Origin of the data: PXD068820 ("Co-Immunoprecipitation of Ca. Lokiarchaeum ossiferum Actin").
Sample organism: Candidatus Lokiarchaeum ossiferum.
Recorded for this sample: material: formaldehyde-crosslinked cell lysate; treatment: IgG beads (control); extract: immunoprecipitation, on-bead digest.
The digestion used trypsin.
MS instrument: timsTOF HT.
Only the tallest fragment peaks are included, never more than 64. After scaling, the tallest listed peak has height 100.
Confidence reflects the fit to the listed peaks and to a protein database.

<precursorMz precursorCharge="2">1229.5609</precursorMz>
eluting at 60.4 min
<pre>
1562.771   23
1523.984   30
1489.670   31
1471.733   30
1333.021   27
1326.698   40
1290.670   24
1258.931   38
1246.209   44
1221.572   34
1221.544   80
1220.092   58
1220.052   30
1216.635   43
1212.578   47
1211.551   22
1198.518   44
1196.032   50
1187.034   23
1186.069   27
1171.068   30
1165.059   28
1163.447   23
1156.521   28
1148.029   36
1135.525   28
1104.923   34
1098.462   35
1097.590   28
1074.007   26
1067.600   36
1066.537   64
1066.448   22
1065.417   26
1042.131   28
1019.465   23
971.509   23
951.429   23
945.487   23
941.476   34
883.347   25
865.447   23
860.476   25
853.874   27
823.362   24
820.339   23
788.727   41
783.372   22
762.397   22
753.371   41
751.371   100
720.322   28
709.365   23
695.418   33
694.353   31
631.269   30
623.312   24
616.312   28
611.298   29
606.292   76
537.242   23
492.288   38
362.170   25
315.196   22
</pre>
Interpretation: YINNTFSEEYMTTLGADFVDK
Est. probability: 0.90
Modified residues: none
Molecular formula: C110H160N24O38S
Theoretical neutral mass: 2457.1046 Da
Bonds covered: 9 of 20
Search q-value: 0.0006
Organism: Candidatus Lokiarchaeum
Precursor neutral mass: 2457.107 Da
Order taken from the database: I2-T5, S7-E8, Y10-M11, T12-L14, D17-K21
Fragment ions:
362.170 int(DFV)
606.292 b5
623.312 y5
694.353 y6
751.371 y7
753.371 b6
823.362 b7-NH3
951.429 b8-H2O
1066.537 y10
1098.462 b9
1148.029 y20++
1489.670 y13